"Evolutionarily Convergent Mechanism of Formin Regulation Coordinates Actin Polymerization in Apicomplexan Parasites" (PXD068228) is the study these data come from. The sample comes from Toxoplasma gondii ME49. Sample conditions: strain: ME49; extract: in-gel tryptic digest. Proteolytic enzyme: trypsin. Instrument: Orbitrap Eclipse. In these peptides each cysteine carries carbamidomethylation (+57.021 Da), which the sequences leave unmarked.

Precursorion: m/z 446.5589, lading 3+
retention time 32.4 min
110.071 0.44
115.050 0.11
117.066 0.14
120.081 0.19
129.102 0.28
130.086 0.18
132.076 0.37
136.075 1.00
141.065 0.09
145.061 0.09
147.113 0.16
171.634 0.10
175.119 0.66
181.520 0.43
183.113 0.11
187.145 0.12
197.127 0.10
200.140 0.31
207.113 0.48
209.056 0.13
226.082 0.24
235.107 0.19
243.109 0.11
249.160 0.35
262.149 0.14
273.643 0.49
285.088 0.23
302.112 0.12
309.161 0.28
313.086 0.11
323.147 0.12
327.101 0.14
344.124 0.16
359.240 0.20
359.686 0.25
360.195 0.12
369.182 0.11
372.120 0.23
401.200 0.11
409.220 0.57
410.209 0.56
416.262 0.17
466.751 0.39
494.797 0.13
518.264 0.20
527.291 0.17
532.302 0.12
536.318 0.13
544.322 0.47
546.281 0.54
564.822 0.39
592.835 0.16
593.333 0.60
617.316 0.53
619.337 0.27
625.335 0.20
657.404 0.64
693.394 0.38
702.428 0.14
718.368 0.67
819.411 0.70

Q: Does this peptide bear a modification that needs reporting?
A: No, nothing to report.

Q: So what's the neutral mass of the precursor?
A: 1336.655 Da, calculated as (m/z − 1.00728) × 3.

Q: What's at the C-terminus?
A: Arginine, i.e. R.

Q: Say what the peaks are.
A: 175.119 = y1+ +R; 262.149 = y2+ +S; 409.220 = y3+ +F; 546.281 = y4+ +H; 273.643 = y4++; 617.316 = y5+ +A; 309.161 = y5++; 718.368 = y6+ +T; 359.686 = y6++; 819.411 = y7+ +T; 410.209 = y7++; 466.751 = y8++ +L; 243.109 = b2+ +NQ; 401.200 = y7-H2O++; 226.082 = b2-NH3+; 207.113 = internal-FS-CO; 235.107 = internal-FS; 110.071 = imm H; 120.081 = imm F; 136.075 = imm Y

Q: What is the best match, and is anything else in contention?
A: NQYLTTAHFSR
Probability: 0.99